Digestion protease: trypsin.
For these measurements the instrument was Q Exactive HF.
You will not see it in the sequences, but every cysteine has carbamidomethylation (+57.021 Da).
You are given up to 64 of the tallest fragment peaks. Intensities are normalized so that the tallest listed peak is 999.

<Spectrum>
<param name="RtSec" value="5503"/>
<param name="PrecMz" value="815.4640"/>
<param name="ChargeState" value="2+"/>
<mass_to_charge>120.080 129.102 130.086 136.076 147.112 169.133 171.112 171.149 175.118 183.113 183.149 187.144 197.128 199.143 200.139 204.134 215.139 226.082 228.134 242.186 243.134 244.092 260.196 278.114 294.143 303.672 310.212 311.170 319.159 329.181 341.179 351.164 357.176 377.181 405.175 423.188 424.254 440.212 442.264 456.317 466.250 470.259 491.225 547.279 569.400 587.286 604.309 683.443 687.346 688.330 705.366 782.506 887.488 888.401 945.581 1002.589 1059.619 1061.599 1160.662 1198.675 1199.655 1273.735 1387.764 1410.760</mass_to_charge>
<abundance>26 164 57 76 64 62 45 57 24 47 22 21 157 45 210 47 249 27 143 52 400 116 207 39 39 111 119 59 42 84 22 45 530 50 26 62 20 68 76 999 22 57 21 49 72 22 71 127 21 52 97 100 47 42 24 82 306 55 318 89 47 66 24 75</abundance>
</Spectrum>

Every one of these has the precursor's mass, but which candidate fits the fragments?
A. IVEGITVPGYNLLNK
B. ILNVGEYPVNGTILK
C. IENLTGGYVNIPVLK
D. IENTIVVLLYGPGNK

Option C. b and y ions matched in the spectrum: 1 for A, 2 for B, 13 for C and 5 for D.

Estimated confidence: 99%
What each peak is: 129.102 y1-18; 130.086 y1-17; 136.076 imm. Y; 147.112 y1; 169.133 int. PV-28; 197.128 int. PV; 200.139 int. NL-28; 215.139 a2; 226.082 int. EN-18; 228.134 int. NL; 242.186 y2-18; 243.134 b2; 244.092 int. EN; 260.196 y2; 278.114 int. GGY; 310.212 int. IPV; 329.181 a3; 357.176 b3; 377.181 int. YVN; 424.254 int. VNIP; 442.264 a4; 456.317 y4; 470.259 b4; 569.400 y5; 683.443 y6; 782.506 y7; 945.581 y8; 1002.589 y9; 1059.619 y10; 1160.662 y11